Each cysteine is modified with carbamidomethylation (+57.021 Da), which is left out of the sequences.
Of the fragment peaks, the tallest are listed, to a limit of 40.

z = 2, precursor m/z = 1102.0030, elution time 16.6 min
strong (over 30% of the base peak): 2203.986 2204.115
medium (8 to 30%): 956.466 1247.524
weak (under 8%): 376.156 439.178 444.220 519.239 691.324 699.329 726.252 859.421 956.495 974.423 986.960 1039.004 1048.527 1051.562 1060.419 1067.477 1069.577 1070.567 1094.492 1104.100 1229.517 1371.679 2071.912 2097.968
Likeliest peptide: ACPESASEGSSALPPAATQDEK
Probability: 60%
Observed mass: 2201.991 Da
Annotated peaks: 519.239 [y4], 691.324 [y6], 859.421 [y8], 956.466 [y9], 1051.562 [y10-H2O], 1229.517 [b13-H2O], 1247.524 [b13], 1371.679 [y14]

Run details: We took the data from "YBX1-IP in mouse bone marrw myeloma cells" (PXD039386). Sample origin: Mus musculus. Conditions of this sample: material: bone marrow myeloma cells; treatment: immunoprecipitation with anti-YBX1 antibody; extract: YBX1 immunoprecipitate, in-gel trypsin digest. Proteins were subjected to digestion with trypsin. These are CID spectra acquired on Q Exactive HF.